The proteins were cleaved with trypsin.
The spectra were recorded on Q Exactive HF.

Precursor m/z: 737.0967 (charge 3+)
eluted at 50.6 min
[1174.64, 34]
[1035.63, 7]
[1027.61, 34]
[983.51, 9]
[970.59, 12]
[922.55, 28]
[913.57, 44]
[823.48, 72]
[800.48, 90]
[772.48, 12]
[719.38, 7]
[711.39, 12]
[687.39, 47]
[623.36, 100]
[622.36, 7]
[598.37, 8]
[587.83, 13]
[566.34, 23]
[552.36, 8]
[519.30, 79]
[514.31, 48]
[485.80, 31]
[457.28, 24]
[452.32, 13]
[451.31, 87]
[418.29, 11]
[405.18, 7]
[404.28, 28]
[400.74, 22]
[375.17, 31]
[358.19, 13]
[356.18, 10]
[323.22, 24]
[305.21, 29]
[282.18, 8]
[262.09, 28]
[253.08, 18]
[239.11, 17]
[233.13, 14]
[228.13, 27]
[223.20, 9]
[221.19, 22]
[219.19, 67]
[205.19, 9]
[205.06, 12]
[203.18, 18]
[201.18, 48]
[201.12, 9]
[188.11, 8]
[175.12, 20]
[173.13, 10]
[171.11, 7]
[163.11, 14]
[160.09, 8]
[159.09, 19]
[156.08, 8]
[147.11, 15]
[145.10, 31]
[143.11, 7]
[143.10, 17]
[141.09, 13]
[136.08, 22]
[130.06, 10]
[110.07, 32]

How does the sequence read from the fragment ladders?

Given a precursor m/z of 737.0967 and a charge of 3+, the neutral mass equals 2208.268 Da.

Starting from water plus a proton (19.018), the y series reads from the C-terminus:
y1 451.31: +432.29 = K(+304.21)
y2 566.34: +115.03 = D
y3 623.36: +57.02 = G
y5 823.48: +200.12 = a gap that fits L/I + S, or T + V (order open)
y6 922.55: +99.07 = V
y7 1035.63: +113.08 = L/I
Last y ion to whole peptide (MH+): 1173.65 = a gap of unknown composition

b ladder as read from the N-terminus, with a proton (1.007) as the base:
b1 404.28: +403.27 = V with the terminal +304.21
b2 519.30: +115.02 = D
b4 687.39: +168.09 = a gap that fits A + P (order open)
b5 800.48: +113.09 = L/I
b6 913.57: +113.09 = L/I
b7 970.59: +57.02 = G
b8 1027.61: +57.02 = G
b9 1174.64: +147.03 = M(+15.99)

Result: [+304.2054]-VD[168.09 Da]LLGGM[+15.9949]LV[200.12 Da]GDK[+304.2054], incomplete where a mass is shown. Any L could be I.

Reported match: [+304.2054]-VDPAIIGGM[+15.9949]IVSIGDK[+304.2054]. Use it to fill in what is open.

168.09: PA, 168.090 by calculation
200.12: SI, 200.116 by calculation
The peptide's calculated mass is 2208.265 Da.

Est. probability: 99%
What each peak is: y_1 = 451.31; y_2 = 566.34; y_3 = 623.36; y_5 = 823.48; y_6 = 922.55; y_7 = 1035.63; b_1 = 404.28; b_2 = 519.30; b_4 = 687.39; b_5 = 800.48; b_6 = 913.57; b_7 = 970.59; b_8 = 1027.61; b_9 = 1174.64; a_5 = 772.48; internal-IG = 171.11; internal-SI-28 = 173.13; internal-SI = 201.12; internal-GM[+15.9949] = 205.06; internal-IGG = 228.13; internal-GGM[+15.9949] = 262.09; internal-PAI = 282.18; internal-IGGM[+15.9949] = 375.17; whole tag = 305.21